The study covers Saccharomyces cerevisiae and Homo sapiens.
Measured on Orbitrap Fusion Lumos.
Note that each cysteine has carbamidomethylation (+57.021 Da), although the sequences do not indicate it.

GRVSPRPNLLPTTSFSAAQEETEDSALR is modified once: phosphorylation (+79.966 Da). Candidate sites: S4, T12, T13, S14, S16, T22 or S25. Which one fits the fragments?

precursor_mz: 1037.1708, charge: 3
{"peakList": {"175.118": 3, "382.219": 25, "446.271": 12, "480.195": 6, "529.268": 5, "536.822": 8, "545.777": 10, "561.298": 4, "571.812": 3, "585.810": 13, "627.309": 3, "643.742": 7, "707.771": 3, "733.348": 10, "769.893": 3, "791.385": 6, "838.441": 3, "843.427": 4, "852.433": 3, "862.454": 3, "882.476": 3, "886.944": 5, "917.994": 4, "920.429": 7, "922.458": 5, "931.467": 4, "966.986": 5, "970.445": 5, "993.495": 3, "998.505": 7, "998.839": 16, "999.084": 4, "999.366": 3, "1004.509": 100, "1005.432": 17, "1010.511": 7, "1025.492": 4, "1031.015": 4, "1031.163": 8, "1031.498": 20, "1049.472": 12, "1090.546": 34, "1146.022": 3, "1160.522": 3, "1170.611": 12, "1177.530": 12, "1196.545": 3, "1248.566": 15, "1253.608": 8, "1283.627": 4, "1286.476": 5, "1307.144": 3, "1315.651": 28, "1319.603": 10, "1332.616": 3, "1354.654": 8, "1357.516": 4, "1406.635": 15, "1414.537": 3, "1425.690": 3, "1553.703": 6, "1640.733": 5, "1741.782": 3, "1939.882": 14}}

When tested against b10++ at 585.810, y24++ at 1315.651 and y18+ at 1939.882, the placement at S4 holds and the placement at T12 does not. A modification at S4 accounts for b10++ at 585.810, y24++ at 1315.651 and y18+ at 1939.882, whereas one at T13 does not. Ion(s) b10++ at 585.810, y24++ at 1315.651 and y18+ at 1939.882: match for S4, no match for S14. S4 is the site: GRVS(ph)PRPNLLPTTSFSAAQEETEDSALR.

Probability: 99%
Peak identities:
* 1004.509 = precursor-H3PO4+++
* 1315.651 = y24++
* 382.219 = b4-H3PO4+
* 1031.498 = precursor-NH3+++
* 1406.635 = y13+
* 1248.566 = y11+
* 1939.882 = y18+
* 585.810 = b10++
* 1170.611 = b10+
* 1177.530 = y10+
* 1049.472 = y9+
* 446.271 = y4+
* 1319.603 = y12+
* 733.348 = b6+
* 1031.163 = precursor-H2O+++
* 536.822 = b10-H3PO4++
* 920.429 = y8+
* 1553.703 = y14+
* 791.385 = y7+
* 480.195 = b4+
* 886.944 = b16-H2O++
* 966.986 = b18++
* 529.268 = b9++
* 1640.733 = y15+
* 970.445 = y18++
* 922.458 = b17-H2O++
* 1283.627 = b24-H3PO4++
* 1031.015 = b19++
* 917.994 = b18-H3PO4++
* 843.427 = b15-H2O++
* 931.467 = b17++
* 561.298 = y5+
* 1307.144 = y24-NH3++
* 175.118 = y1+
* 1741.782 = y16+
* 1332.616 = b24++
* 769.893 = b14-H2O++
* 882.476 = b17-H3PO4++
* 852.433 = b15++